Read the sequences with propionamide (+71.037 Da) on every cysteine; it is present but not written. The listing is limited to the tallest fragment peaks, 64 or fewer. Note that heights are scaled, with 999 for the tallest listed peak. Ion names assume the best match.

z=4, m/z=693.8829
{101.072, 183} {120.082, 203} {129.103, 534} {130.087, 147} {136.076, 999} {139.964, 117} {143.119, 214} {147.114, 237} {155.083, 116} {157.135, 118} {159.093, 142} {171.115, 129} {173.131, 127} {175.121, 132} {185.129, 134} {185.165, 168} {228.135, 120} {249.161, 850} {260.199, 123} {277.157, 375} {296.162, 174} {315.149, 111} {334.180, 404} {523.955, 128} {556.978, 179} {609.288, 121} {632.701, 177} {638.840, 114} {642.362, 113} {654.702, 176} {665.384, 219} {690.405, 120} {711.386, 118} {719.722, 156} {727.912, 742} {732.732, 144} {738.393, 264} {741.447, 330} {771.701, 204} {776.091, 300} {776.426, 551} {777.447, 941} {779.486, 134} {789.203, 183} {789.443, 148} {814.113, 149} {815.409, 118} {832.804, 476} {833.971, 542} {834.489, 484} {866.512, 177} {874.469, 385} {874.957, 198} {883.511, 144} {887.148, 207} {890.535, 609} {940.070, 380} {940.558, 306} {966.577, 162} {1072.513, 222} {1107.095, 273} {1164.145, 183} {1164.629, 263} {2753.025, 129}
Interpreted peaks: 147.11 is y1 +K | 260.20 is y2 +L | 1164.63 is y10 | 711.39 is y12++ +KE | 874.47 is y16++ | 1107.10 is y21++ | 738.39 is y21+++ | 776.09 is y22+++ +I | 832.80 is y24+++ +GI | 887.15 is y25+++ +Y | 277.16 is b2 +IY | 334.18 is b3 +G | 129.10 is y1-H2O | 130.09 is y1-NH3 | 638.84 is y11-NH3++ | 249.16 is a2 | 228.14 is int(IGG) | 101.07 is immonium Q | 136.08 is immonium Y | 776.43 is y22+++ M+1
Sequence: IYGIIGGTHLGPATKEQQEATIAYLK, high
PTMs: none | Elemental formula: C126H202N32O38 | Monoisotopic mass: 2771.4858 Da | Precursor mass error: +6.0 ppm | Matched intensity: 41% | Backbone bonds with an ion: 10 of 25 | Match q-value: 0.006 | Observed mass: 2771.502 Da

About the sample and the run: The sample was sourced from Desulfofundulus sp. TPOSR. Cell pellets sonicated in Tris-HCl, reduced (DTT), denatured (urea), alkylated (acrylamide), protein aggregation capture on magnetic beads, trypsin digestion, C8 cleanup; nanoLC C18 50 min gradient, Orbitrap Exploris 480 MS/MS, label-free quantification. Experimental condition: strain: TPOSR (DSM 110707); genome: GCF_011393055.1; material: cells; treatment: lactate (20 mM) as electron donor; time: mid-exponential phase. The sample was digested using trypsin. Instrument: Orbitrap Exploris 480; fragmentation: HCD.